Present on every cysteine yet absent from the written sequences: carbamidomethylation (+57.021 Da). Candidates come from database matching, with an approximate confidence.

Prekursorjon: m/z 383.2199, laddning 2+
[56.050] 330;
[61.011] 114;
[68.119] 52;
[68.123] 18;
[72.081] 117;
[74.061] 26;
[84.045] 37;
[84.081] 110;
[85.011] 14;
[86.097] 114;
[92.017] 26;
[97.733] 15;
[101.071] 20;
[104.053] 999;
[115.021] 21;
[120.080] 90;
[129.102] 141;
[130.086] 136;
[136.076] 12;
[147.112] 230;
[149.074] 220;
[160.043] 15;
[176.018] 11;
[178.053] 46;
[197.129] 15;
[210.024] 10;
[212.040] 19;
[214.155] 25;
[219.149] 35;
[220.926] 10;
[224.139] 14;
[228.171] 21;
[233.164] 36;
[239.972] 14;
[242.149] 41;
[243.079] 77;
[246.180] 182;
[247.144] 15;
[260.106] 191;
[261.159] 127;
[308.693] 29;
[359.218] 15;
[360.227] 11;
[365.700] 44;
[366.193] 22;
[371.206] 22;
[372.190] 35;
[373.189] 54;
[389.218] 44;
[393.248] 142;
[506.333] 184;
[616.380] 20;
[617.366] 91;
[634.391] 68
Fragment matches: 104.05 -> Imm-M | 147.11 -> y(1) | 246.18 -> y(2) | 393.25 -> y(3) | 129.10 -> y(1)-18 | 130.09 -> y(1)-17 | 72.08 -> Imm-V | 86.10 -> Imm-L/I | 84.08 -> Imm-K-17 | 617.37 -> y(6)-17 | 120.08 -> Imm-F | 634.39 -> y(6) | 373.19 -> b(4) | 389.22 -> int(GIAF) | 242.15 -> int(GIA) | 219.15 -> int(FV-28) | 228.17 -> y(2)-18 | 247.14 -> int(FV)
Interpretation: MGIAFVK
Assignment confidence: fair
Close rivals: MGAIFVK - speculative
Measured neutral mass: 764.425 Da

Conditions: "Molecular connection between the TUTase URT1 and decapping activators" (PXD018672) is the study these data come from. This one is from Arabidopsis thaliana. Proteins were digested with trypsin.